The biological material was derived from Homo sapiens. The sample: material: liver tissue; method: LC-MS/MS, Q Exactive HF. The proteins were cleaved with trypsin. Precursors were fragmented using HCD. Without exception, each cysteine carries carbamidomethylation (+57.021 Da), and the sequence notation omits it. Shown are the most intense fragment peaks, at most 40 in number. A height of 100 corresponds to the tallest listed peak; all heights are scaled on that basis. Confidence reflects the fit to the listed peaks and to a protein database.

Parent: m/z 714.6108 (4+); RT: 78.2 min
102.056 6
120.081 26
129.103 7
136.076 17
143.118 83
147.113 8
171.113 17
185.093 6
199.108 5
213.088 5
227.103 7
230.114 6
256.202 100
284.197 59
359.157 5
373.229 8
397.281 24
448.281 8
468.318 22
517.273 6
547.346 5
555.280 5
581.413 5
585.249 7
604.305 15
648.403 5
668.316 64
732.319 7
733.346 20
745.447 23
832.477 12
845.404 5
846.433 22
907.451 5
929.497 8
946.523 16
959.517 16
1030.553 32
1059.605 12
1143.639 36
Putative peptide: GLETTATYDPETQEFILNSPTVTSIK
Estimated confidence: probable, 90%
Error: +0.6 ppm | Bond coverage: 8 of 25 | Protein: Peroxisomal acyl-coenzyme A oxidase 1 (ACOX1, Q15067) | Residues: 149-174 | Measured neutral mass: 2854.414 Da
Matched peaks:
ion	m/z
E immonium	102.056
F immonium	120.081
y1-H2O	129.103
Y immonium	136.076
a2	143.118
y1	147.113
b2	171.113
int ETQ	359.157
y7++	373.229
y4	448.281
y5	547.346
b6-H2O	555.280
int PETQE	585.249
int PETQEF	732.319
y7	745.447
y8	832.477
y9-NH3	929.497
y9	946.523
y10	1059.605